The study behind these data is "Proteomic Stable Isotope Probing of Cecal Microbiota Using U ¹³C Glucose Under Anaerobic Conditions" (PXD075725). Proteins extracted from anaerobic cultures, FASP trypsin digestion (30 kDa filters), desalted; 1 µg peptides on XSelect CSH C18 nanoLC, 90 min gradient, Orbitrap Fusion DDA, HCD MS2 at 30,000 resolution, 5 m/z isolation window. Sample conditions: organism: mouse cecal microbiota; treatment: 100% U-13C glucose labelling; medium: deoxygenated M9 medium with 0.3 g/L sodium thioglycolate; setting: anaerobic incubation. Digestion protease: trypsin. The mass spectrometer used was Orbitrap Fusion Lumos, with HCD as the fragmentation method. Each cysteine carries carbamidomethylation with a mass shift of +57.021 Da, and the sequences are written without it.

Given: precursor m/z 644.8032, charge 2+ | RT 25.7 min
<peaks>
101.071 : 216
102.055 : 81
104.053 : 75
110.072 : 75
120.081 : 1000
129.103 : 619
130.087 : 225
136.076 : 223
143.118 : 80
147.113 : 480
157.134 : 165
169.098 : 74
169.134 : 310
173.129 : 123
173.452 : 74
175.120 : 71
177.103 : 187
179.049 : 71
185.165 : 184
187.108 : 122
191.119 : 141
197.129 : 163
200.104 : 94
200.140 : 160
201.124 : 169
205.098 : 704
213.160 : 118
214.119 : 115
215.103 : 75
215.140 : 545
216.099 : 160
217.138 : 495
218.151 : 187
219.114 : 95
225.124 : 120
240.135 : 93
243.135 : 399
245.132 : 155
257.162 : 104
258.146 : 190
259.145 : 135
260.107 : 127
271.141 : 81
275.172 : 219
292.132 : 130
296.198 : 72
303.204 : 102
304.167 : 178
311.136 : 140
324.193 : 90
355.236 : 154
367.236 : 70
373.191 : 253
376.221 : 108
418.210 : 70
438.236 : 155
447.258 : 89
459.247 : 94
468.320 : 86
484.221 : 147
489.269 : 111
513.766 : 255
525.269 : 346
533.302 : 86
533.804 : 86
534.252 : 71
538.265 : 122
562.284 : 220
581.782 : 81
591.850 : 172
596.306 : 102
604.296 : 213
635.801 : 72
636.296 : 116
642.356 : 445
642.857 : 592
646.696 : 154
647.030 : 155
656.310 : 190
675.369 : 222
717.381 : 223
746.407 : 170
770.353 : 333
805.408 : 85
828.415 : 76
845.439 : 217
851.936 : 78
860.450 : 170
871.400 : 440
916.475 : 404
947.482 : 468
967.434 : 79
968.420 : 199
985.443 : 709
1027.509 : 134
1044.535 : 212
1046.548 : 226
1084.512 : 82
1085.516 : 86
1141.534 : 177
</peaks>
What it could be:
* FGVNTNMSYQK (99%)
Modified residues: none; Calculated monoisotopic mass: 1287.5918 Da; Precursor mass error: +0.1 ppm; Intensity explained: 40%; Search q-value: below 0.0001; Order not fixed by the main ion series: none
Fragment matches:
mz,ion
147.113,y1
275.172,y2
438.236,y3
525.269,y4
656.310,y5
770.353,y6
871.400,y7
985.443,y8
1084.512,y9
1141.534,y10
205.098,b2
304.167,b3
418.210,b4
129.103,y1-H2O
130.087,y1-NH3
257.162,y2-H2O
258.146,y2-NH3
967.434,y8-H2O
968.420,y8-NH3
484.221,y8-H2O²⁺
534.252,y9-NH3²⁺
177.103,a2
635.801,p-H2O²⁺
636.296,p-NH3²⁺
271.141,internal-GVN
101.071,Imm-Q
104.053,Imm-M
120.081,Imm-F
136.076,Imm-Y
1085.516,y9 13C
Probable co-eluting peptide: ELVSNAIDATQK, 2+, precursor 644.84. Ions: b2 243.135, y3 376.221, y4 447.258, y5 562.284, y6 675.369, y7 746.407, y8 860.450, y9 947.482, y10 1046.548